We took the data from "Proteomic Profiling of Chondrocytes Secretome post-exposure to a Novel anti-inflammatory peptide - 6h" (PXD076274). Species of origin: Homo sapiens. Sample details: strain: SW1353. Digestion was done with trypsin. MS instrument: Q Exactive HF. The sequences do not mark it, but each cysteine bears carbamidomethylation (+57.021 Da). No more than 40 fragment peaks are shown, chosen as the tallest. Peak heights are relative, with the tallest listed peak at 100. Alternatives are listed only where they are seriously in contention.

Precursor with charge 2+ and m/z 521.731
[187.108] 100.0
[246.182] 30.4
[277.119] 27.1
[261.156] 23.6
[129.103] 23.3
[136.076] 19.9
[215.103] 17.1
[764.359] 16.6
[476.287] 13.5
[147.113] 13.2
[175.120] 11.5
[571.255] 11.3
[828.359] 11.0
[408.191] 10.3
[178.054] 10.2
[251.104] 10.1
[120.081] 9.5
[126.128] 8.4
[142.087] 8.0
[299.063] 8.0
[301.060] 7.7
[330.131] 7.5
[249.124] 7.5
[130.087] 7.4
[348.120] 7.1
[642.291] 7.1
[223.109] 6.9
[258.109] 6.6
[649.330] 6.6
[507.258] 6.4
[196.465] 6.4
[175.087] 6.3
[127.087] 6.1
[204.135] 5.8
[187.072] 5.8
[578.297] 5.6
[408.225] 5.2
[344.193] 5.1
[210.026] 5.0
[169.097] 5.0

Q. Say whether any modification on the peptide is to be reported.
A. Yes, as follows: oxidation on M7.

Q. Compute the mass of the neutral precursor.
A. A neutral mass of 1041.447 Da follows from (m/z − 1.00728) × 2.

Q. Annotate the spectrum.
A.
* 129.103 = y1-18
* 130.087 = y1-17
* 136.076 = imm Y
* 147.113 = y1
* 187.072 = int(DA)
* 187.108 = a2
* 215.103 = b2
* 258.109 = int(DAA)
* 261.156 = y2
* 330.131 = b3
* 344.193 = y3-64
* 408.191 = y3
* 507.258 = y4-64
* 571.255 = y4
* 578.297 = y5-64
* 642.291 = y5
* 649.330 = y6-64
* 764.359 = y7-64
* 828.359 = y7

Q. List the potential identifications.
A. DVDAAYM[+15.9949]NK
Match probability: 0.99

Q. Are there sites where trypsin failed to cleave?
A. Missed sites: 0.

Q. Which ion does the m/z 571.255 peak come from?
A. At m/z 571.255: y4, corresponding to the last 4 residues (YMNK), charge 1+.